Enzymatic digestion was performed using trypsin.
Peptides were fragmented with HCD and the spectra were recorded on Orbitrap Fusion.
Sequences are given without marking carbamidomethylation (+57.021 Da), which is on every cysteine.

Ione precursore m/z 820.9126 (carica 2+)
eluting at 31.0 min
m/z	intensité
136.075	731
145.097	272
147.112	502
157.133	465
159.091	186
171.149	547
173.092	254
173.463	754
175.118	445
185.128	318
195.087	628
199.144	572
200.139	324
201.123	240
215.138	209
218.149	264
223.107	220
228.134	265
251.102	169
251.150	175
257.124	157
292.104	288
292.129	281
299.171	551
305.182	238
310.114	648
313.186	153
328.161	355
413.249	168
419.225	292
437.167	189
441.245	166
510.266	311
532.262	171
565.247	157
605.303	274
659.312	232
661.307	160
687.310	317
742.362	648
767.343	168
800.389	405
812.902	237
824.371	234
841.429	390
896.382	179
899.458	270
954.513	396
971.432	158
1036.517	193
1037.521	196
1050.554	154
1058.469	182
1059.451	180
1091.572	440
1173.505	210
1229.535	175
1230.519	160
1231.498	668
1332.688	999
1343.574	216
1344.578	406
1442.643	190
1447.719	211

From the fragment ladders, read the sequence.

The precursor ion (m/z 820.9126, charge 2+) has a neutral mass of 1639.811 Da.

Series: y; read from: C-terminus; start: water plus a proton (19.018):
y1 147.112: +128.094 = K
y2 218.149: +71.037 = A
y3 305.182: +87.033 = S
y4 419.225: +114.043 = N
y5 605.303: +186.078 = W
y6 742.362: +137.059 = H
y7 841.429: +99.067 = V
y8 954.513: +113.084 = L/I
y9 1091.572: +137.059 = H
Remainder from the last y ion to MH+: 549.25 = an unresolved gap

b series, read from the N-terminus, beginning at a proton (1.007):
b2 251.102: +250.095 = tentatively S + Y, order unknown
b(n) 437.167: +186.065 = tentatively W, or A + D, or E + G, order unknown
b(n) 687.310: +250.143 = tentatively H + L/I, order unknown
b(n) 800.389: +113.079 = L/I
b(n) 899.458: +99.069 = V
b(n) 1036.517: +137.059 = H

Across the two ladders, b 437.167 to the complement of y 1091.572: 113.09 = L/I

From these steps alone: <gap 250.095><gap 186.065>LHLVHWNSAK. Read L as L or I.

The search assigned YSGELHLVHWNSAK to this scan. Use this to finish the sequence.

The gap of 250.095 is YS, calculated 250.095.
The gap of 186.065 is GE, calculated 186.064.
Total: 1639.811 Da calculated, 1639.811 Da from the precursor.

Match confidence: secure
Peak labels: imm Y = 136.075 | y_6 = 742.362 | y_1 = 147.112 | y_9 = 1091.572 | b_7 = 800.389 | y_8 = 954.513 | y_7 = 841.429 | y_2-H2O = 200.139 | b_6 = 687.310 | y_4 = 419.225 | y_5 = 605.303 | b_8 = 899.458 | y_2 = 218.149 | y_2-NH3 = 201.123 | y_3 = 305.182 | a_6 = 659.312 | a_2 = 223.107 | b_9 isotope = 1037.521 | b_9 = 1036.517 | b_4 = 437.167 | imm W = 159.091 | b_2 = 251.102
Probably mixed in: VVVNGNSFYEYGHR, 2+, precursor 820.90. Ions: y_1 = 175.118 | b_2 = 199.144 | y_4 = 532.262 | y_5 = 661.307 | y_6 = 824.371 | y_7 = 971.432 | y_8 = 1058.469 | y_10 = 1229.535 | y_11 = 1343.574 | y_12 = 1442.643